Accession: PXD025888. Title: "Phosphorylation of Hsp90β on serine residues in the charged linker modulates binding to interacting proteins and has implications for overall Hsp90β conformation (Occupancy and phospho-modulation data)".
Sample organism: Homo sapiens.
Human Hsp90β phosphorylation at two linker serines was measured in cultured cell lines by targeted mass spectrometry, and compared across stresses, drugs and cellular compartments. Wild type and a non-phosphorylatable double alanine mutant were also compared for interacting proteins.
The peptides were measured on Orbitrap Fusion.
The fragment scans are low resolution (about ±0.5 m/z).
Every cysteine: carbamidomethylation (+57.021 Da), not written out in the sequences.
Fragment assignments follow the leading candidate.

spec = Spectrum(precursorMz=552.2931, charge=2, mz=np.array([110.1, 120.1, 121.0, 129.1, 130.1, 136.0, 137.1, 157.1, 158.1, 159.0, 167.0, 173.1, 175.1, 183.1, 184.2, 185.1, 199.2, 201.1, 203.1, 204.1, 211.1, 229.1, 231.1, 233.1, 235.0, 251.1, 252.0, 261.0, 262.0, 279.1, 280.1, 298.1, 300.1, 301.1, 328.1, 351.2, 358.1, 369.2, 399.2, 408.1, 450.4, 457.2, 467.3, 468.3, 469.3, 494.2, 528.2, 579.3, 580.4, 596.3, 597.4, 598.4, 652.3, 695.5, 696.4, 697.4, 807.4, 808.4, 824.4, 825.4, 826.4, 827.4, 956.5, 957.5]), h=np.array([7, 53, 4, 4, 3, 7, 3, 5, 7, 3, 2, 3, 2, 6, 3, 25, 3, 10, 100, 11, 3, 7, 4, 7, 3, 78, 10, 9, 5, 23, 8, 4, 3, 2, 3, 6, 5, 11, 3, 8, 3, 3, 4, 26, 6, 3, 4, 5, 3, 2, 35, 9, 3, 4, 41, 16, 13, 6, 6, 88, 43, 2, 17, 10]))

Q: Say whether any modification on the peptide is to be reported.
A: Yes. On the peptide: a heavy SILAC label on R9.

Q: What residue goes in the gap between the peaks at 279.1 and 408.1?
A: The residue mass of glutamate (E) is 129.0, which matches the gap of 129.0.

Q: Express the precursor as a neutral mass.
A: The expression (m/z − 1.00728) × 2 evaluates to 1102.572 Da.

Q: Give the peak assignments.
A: {"185.1": "y1 +R[Label:13C(6)15N(4)]", "298.1": "y2 +I", "369.2": "y3 +A", "468.3": "y4 +V", "597.4": "y5 +E", "696.4": "y6 +V", "825.4": "y7 +E", "956.5": "y8 +M", "279.1": "b2 +FM", "408.1": "b3 +E", "167.0": "y1-H2O", "351.2": "y3-H2O", "579.3": "y5-H2O", "807.4": "y7-H2O", "261.0": "b2-H2O", "251.1": "a2", "469.3": "y4 isotope", "598.4": "y5 isotope", "697.4": "y6 isotope", "826.4": "y7 isotope", "957.5": "y8 isotope"}

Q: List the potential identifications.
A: FMEVEVAIR[Label:13C(6)15N(4)] - 99%

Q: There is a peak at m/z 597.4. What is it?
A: At m/z 597.4 the ion is y5, which denotes the last 5 residues (EVAIR), charge 1+.

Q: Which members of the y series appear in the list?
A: y1, y2, y3, y4, y5, y6, y7 and y8.

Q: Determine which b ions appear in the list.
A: b2 and b3.